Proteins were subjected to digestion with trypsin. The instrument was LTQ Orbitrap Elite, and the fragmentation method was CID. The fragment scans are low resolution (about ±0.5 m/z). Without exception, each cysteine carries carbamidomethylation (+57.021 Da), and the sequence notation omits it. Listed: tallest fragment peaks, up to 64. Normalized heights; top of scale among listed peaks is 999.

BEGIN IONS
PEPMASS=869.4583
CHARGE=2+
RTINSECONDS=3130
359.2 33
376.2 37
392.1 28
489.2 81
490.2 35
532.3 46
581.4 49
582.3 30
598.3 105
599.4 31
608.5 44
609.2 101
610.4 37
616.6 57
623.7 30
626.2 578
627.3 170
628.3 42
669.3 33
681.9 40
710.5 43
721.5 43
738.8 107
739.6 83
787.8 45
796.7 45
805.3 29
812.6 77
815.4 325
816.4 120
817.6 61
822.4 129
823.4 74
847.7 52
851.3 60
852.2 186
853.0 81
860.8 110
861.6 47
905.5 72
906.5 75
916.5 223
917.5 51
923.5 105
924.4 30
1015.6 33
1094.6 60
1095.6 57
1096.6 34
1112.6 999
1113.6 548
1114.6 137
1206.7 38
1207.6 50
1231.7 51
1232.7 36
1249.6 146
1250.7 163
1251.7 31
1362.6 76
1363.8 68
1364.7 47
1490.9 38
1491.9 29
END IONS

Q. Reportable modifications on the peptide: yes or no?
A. Yes; acetylation on K4.

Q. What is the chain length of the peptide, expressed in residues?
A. The peptide has 15 residues.

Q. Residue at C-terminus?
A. Lysine, K.

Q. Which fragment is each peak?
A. 376.2 -> y(3) | 532.3 -> y(5) | 815.4 -> y(7) | 916.5 -> y(8) | 1015.6 -> y(9) | 1112.6 -> y(10) | 1249.6 -> y(11) | 710.5 -> y(12)^2 | 738.8 -> y(13)^2 | 812.6 -> y(14)^2 | 489.2 -> b(4) | 626.2 -> b(5) | 822.4 -> b(7) | 923.5 -> b(8) | 1206.7 -> b(10) | 1362.6 -> b(12) | 1490.9 -> b(13) | 359.2 -> y(3)-NH3 | 1094.6 -> y(10)-H2O | 609.2 -> b(5)-NH3 | 905.5 -> b(8)-H2O | 906.5 -> b(8)-NH3 | 598.3 -> a(5) | 490.2 -> b(4) 13C | 610.4 -> b(5)-NH3 13C | 627.3 -> b(5) 13C | 816.4 -> y(7) 13C | 823.4 -> b(7) 13C | 917.5 -> y(8) 13C | 924.4 -> b(8) 13C | 1113.6 -> y(10) 13C | 1363.8 -> b(12) 13C | 1491.9 -> b(13) 13C

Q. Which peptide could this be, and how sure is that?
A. NFGK[Acetyl]HPVTPWGVQTK
Posterior probability: 99%

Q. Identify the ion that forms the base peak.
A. At m/z 1112.6: y(10), corresponding to the last 10 residues (PVTPWGVQTK), charge 1+.

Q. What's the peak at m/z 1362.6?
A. The peak at m/z 1362.6 is b(12): the first 12 residues (NFGKHPVTPWGV), charge 1+.

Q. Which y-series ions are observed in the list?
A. y3, y5, y7, y8, y9, y10, y11, y12, y13 and y14.

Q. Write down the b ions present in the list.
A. b4, b5, b7, b8, b10, b12 and b13.